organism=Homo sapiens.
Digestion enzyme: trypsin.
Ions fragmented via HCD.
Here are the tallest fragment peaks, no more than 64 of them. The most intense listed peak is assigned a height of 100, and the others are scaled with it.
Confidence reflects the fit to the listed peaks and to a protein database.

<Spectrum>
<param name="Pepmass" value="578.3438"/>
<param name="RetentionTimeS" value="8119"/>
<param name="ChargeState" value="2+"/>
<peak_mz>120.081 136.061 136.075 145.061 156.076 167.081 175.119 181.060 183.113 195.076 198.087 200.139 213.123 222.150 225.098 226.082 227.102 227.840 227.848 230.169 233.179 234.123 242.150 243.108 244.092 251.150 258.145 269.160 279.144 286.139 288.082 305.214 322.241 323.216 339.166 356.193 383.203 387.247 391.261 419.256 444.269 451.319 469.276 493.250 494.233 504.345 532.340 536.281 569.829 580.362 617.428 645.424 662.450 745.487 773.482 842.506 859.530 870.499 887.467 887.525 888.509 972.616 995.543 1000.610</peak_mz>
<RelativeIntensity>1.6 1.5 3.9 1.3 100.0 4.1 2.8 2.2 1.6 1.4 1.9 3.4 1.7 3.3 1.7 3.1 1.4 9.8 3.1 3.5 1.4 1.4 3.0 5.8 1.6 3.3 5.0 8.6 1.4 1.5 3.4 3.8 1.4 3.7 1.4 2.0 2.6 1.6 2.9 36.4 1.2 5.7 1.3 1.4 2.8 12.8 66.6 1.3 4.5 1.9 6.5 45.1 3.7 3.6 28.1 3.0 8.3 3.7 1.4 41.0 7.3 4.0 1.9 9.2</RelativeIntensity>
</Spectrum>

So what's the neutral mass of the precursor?
The value is 1154.673 Da, the product of (m/z − 1.00728) and 2.

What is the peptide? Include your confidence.
(+304.21)-NLLQNIH
Reliability: firm, 99%

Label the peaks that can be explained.
y1	156.076
internal-LQ	242.150
internal-QN	243.108
y2-H2O	251.150
y2	269.160
intact tag	305.214
internal-LQN	356.193
y3	383.203
a1	391.261
b1	419.256
internal-LLQN	469.276
y4-H2O	493.250
y4-NH3	494.233
a2	504.345
b2	532.340
parent-NH3++	569.829
a3	617.428
b3	645.424
a4	745.487
b4	773.482
a5	859.530
b5-NH3	870.499
b5	887.525
a6	972.616
b6	1000.610

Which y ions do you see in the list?
y1, y2 and y3.

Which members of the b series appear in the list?
b1, b2, b3, b4, b5 and b6.

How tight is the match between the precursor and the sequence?
m/z calculated: 578.3439. Resulting error: -0.2 ppm.

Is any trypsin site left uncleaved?
The peptide contains none.